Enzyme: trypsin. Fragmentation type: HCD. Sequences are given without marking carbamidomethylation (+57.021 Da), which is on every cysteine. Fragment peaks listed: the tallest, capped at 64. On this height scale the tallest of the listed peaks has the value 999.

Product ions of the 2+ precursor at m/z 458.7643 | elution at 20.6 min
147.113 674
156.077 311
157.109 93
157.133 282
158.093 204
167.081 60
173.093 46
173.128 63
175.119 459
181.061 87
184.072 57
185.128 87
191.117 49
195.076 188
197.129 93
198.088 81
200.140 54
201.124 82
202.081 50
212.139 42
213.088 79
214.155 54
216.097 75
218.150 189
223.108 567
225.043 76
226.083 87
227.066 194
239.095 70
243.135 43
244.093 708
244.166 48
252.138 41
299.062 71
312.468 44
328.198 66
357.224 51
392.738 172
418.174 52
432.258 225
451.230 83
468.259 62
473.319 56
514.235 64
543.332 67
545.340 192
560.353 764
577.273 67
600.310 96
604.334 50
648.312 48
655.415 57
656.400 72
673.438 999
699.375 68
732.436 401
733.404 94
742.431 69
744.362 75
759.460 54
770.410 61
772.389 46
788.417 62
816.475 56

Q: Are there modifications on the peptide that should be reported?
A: Modifications to report: none.

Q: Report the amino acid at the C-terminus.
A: Lysine [K].

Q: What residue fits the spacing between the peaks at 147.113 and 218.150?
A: It works out to 71.037, which fits alanine (A) (residue mass 71.037).

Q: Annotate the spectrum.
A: 147.113 y1; 218.150 y2; 473.319 y4; 560.353 y5; 673.438 y6; 244.093 b2; 600.310 b5; 699.375 b6; 770.410 b7; 200.140 y2-H2O; 201.124 y2-NH3; 543.332 y5-NH3; 392.738 y7-NH3^2; 226.083 b2-H2O; 227.066 b2-NH3; 216.097 a2; 357.224 int ISR

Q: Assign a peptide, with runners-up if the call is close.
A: {"DQISRVAK": 0.99}